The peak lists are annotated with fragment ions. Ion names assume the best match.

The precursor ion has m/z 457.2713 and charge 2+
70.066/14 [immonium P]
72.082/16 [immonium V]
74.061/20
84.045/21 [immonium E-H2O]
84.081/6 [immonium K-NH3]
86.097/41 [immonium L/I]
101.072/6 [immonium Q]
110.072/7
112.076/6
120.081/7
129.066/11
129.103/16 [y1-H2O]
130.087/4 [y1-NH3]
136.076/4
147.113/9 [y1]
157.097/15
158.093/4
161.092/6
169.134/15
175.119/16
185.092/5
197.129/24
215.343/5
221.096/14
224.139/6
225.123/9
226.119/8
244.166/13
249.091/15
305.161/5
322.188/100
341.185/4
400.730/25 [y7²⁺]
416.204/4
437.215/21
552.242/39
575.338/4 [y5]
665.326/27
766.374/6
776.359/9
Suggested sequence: IPQLVSEK (0.90)
Molecular formula: C41H72N10O13 | Precursor mass error: +0.0 ppm | Intensity explained: 28% | Neutral mass: 912.528 Da | Residues whose order the peaks leave open: P2-Q3, L4-E7

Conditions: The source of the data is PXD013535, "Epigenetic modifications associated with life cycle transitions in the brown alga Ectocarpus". Organism(s): Ectocarpus siliculosus. Sample details: strain: Ec32; material: histones from isolated nuclei; extract: acid-extracted histones, SDS-PAGE gel band, protease digest. Proteins were digested with trypsin. MS2 spectra: HCD, acquired on Q Exactive HF-X.